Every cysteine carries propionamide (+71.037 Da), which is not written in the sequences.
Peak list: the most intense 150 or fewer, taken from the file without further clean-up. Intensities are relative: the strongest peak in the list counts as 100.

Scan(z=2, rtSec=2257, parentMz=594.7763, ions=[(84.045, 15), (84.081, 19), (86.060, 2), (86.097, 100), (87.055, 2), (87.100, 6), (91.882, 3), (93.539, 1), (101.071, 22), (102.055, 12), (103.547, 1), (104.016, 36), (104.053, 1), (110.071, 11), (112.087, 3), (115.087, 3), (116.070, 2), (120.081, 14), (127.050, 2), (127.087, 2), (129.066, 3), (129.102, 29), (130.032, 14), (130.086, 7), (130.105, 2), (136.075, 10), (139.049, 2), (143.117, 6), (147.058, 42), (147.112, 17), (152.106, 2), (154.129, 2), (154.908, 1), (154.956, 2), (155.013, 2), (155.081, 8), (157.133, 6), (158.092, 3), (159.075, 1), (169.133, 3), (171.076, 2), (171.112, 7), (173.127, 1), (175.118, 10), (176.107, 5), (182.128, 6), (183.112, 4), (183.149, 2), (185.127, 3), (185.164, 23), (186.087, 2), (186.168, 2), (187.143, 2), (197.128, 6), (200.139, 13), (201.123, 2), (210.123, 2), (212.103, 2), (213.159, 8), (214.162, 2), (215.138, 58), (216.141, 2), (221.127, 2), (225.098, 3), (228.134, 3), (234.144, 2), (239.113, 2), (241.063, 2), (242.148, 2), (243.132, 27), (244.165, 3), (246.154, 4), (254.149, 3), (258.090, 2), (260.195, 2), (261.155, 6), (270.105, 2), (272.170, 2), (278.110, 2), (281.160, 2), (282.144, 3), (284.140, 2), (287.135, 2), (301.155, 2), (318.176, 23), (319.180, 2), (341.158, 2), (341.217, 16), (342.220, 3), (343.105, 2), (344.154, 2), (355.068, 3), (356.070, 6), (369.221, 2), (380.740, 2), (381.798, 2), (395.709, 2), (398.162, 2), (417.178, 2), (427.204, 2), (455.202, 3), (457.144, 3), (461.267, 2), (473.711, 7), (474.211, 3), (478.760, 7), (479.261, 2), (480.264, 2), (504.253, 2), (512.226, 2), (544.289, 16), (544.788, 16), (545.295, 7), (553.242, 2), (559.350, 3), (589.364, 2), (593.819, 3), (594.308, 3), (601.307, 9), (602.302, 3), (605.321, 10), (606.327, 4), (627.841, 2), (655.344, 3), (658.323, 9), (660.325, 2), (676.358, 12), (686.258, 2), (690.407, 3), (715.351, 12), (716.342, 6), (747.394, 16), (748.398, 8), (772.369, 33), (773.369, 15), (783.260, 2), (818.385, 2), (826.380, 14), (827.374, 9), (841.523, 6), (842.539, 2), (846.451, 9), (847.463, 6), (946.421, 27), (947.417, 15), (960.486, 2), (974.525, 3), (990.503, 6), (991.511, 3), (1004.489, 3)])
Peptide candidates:
* LECGGGPWGNK (confident)
Modified residues: only the fixed ones
Formula: C51H77N15O16S
Calculated monoisotopic mass: 1187.5393 Da
Mass error: -1.1 ppm
Matched intensity: 44%
Protein match: Aldehyde dehydrogenase 1A1 (ALDH1A1, P00352)
Residues: 368-378
Organism: Homo sapiens
Observed mass: 1187.538 Da
Fragment matches:
y1 147.112
y2 261.155
y3 318.176
y4 504.253
y5 601.307
y5++ 301.155
y6 658.323
y7 715.351
y8 772.369
y9 946.421
y9++ 473.711
b2 243.132
b3 417.178
y1-H2O 129.102
y1-NH3 130.086
a2 215.138
GGP internal 212.103
GPW internal 341.158
PWGN internal 455.202
immonium E-H2O 84.045
immonium K-NH3 84.081
immonium L/I 86.097
immonium N 87.055
immonium E 102.055
immonium L/I isotope 87.100
y1-H2O isotope 130.105
a2 isotope 216.141
y3 isotope 319.180
y9++ isotope 474.211
y8 isotope 773.369
y9 isotope 947.417

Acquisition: The biological source of the sample is Homo sapiens. Pathological Tau was isolated from post-mortem brain tissue of people with different tauopathies to find disease-specific molecular features. This subset compares progressive supranuclear palsy, corticobasal degeneration and Pick's disease in one brain region (Brodmann area 39). Recorded for this sample: material: brain tissue, Brodmann area 39; extract: sarkosyl-insoluble fraction; clinical group: progressive supranuclear palsy. Enzyme: trypsin. Instrument = Q Exactive HF; fragmentation = HCD.